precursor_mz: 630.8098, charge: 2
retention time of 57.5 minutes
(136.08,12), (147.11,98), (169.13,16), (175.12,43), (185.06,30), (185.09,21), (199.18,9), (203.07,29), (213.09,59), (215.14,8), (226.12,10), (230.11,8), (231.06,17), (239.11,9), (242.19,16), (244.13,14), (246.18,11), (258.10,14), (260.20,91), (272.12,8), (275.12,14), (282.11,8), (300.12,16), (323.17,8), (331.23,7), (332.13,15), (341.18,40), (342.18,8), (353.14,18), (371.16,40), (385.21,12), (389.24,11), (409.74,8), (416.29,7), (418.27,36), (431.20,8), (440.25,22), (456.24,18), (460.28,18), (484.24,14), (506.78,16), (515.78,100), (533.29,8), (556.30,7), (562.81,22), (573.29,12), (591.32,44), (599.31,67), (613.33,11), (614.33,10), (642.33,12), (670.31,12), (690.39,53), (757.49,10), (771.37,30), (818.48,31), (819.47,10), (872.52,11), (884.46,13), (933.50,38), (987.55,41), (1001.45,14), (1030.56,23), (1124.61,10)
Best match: DDPDKVMAELK (high)
Chemical formula: C53H89N13O20S
Monoisotopic mass: 1259.6068 Da
Precursor mass error: -1.4 ppm
Matched intensity: 57%
Bond coverage: 10 of 10
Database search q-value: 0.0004
Protein's organism: Cupriavidus metallidurans
Assigned peaks: y9 2+ 515.78 | y1 147.11 | y2 260.20 | int(DP) 213.09 | y6 690.39 | y5 591.32 | int(PDK) 341.18 | y8 933.50 | y7 818.48 | a2 203.07 | y9 1030.56 | int(PDKV) 440.25 | int(DP-CO) 185.09 | y4 460.28 | b2 231.06 | y9-H2O 2+ 506.78 | y2-H2O 242.19 | a3 300.12 | int(MAE) 332.13 | int(DK) 244.13 | b6 670.31 | int(PDKVMA) 642.33 | y10 2+ 573.29 | y3 389.24 | int(VMAE) 431.20 | y7 2+ 409.74

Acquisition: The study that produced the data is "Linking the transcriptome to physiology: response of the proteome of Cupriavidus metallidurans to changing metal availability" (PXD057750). Organism of origin: Cupriavidus metallidurans CH34. Sample details: medium: Tris-buffered mineral salt medium with sodium gluconate. Digested with trypsin. Mass spectrometer: Orbitrap Exploris 480. Fragmentation method: HCD.